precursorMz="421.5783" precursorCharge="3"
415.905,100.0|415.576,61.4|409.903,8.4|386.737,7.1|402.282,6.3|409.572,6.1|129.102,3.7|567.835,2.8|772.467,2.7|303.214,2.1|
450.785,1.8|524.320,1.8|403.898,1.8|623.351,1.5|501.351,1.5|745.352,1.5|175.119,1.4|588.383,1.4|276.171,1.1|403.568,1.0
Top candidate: QSFKPSSVVKR
Confidence: near certain
Lower-ranked matches: none found
Molecular formula: C56H95N17O16; Precursor error: -0.9 ppm; Explained intensity: 90%; Neutral mass: 1261.713 Da; Residues the ladder does not order: P5-S6
Matched peaks:
415.905,100.0 parent-NH3 3+|415.576,61.4 parent-H2O 3+|409.903,8.4 none|386.737,7.1 y7 2+|402.282,6.3 y3|409.572,6.1 none|129.102,3.7 none|567.835,2.8 y10 2+|772.467,2.7 y7|303.214,2.1 y2|
450.785,1.8 y8 2+|524.320,1.8 y9 2+|403.898,1.8 none|623.351,1.5 none|501.351,1.5 y4|745.352,1.5 b7-NH3|175.119,1.4 y1|588.383,1.4 y5|276.171,1.1 internal FK|403.568,1.0 none

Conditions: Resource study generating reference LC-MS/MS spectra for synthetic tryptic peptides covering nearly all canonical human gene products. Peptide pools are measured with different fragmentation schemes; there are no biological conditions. Sample details: run type: standard. The technique used to fragment the peptides was HCD. These are synthetic peptides, not a digest.